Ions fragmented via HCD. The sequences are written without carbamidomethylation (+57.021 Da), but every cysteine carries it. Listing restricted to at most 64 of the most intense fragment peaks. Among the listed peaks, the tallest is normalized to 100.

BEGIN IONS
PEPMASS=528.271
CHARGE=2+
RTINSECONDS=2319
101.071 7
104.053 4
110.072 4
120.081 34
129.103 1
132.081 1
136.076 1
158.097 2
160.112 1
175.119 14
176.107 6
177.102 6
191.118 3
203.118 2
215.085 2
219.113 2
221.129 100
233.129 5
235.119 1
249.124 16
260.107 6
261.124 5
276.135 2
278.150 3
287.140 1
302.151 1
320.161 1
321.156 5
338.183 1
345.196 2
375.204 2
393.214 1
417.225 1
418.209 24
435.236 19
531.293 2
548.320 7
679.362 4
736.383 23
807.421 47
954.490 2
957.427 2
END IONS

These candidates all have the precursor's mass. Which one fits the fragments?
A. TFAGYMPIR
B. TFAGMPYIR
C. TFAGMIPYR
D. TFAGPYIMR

C, peptide TFAGMIPYR. b and y ions matched in the spectrum: 7 for A, 8 for B, 10 for C and 7 for D.

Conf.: very strong, 99%
Ions assigned:
104.053	immonium M
120.081	immonium F
136.076	immonium Y
175.119	y1
191.118	internal FA-CO
219.113	internal FA
221.129	a2
233.129	internal PY-CO
249.124	b2
260.107	internal AGM
261.124	internal PY
276.135	internal FAG
302.151	b3-H2O
320.161	b3
321.156	y2-NH3
338.183	y2
417.225	y3-H2O
418.209	y3-NH3
435.236	y3
531.293	y4-NH3
548.320	y4
679.362	y5
736.383	y6
807.421	y7
954.490	y8